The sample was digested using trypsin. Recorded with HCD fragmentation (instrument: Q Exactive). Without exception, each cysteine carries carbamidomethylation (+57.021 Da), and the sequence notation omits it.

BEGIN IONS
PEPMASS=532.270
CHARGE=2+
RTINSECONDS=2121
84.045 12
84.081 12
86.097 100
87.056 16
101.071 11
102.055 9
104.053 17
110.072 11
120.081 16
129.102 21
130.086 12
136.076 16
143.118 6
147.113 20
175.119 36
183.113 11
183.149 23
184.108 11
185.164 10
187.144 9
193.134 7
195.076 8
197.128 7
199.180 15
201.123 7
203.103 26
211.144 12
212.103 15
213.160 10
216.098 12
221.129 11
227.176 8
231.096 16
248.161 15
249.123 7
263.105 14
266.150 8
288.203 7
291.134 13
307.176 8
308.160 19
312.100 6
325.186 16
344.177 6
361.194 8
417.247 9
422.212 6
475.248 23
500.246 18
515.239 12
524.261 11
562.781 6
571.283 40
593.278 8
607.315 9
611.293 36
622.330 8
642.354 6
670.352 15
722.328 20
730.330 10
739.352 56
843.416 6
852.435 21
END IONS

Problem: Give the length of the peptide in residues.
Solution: The peptide is 8 residues long.

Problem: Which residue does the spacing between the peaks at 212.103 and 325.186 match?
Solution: Observed difference: 113.083. Matching residue: leucine or isoleucine (L/I). Residue mass: 113.084.

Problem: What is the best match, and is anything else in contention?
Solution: NPLQSYWR
Confidence: 0.99
Close rivals: none in contention

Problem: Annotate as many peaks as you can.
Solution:
86.10,immonium L/I
739.35,y5
175.12,y1
611.29,y4
183.15,int PL-CO
475.25,y7 2+
852.44,y6
722.33,y5-NH3
308.16,b3-NH3
136.08,immonium Y
87.06,a1
325.19,b3
212.10,b2
84.05,immonium Q-NH3
216.10,int QS
211.14,int PL
101.07,immonium Q
184.11,a2
524.26,y3
307.18,b3-H2O
361.19,y2
593.28,y4-H2O
195.08,b2-NH3

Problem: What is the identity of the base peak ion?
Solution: The peak at m/z 86.097 is immonium L/I: the immonium ion of leucine or isoleucine.

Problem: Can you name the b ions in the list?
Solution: b2 and b3.